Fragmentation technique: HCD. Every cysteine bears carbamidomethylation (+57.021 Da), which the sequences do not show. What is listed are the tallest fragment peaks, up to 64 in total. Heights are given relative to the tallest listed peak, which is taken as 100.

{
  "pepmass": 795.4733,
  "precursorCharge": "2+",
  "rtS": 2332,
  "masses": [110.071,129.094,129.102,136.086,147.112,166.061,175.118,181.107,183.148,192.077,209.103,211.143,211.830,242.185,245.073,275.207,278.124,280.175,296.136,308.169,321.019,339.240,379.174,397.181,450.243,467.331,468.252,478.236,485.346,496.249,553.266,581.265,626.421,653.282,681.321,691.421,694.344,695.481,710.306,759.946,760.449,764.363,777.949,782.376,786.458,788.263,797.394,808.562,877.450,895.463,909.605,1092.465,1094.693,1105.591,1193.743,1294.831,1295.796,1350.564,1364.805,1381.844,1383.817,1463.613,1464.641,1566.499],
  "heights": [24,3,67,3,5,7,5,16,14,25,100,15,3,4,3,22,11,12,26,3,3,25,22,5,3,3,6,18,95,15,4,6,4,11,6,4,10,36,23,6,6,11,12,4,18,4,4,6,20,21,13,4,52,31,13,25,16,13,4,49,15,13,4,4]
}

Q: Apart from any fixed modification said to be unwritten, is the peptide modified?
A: No, none to report.

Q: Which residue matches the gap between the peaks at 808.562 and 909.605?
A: Taking the difference yields 101.043, in agreement with threonine (T), residue mass 101.048.

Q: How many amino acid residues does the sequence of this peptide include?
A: Its length is 15 residues.

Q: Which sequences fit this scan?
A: AHSTVGQTLPIPLKK
Estimated probability: 0.99
Runners-up: none in contention

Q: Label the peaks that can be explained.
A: {"b2": 209.10, "y4": 485.35, "y1-H2O": 129.10, "y10": 1094.69, "y13": 1381.84, "y6": 695.48, "b11": 1105.59, "b3": 296.14, "internal PLK": 339.24, "y12": 1294.83, "immonium H": 110.07, "y2": 275.21, "b4-H2O": 379.17, "b9": 895.46, "b9-H2O": 877.45, "precursor-H2O^2": 786.46, "b5-H2O": 478.24, "a2": 181.11, "internal LP": 211.14, "b5": 496.25, "internal LP-CO": 183.15, "y11": 1193.74, "y8": 909.61, "b3-H2O": 278.12, "b8-H2O": 764.36, "y7": 808.56, "b7": 681.32, "y14^2 M+1": 760.45, "a5": 468.25, "y14^2": 759.95, "y1": 147.11, "b4": 397.18, "y13-NH3": 1364.81, "y13^2": 691.42, "b8": 782.38, "b6": 553.27, "internal LK": 242.19, "y4-H2O": 467.33}

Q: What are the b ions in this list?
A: b2, b3, b4, b5, b6, b7, b8, b9 and b11.

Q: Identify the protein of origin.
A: Glucokinase regulatory protein (GCKR, Q14397), residues 437 to 451.

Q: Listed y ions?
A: y1, y2, y4, y6, y7, y8, y10, y11, y12, y13 and y14.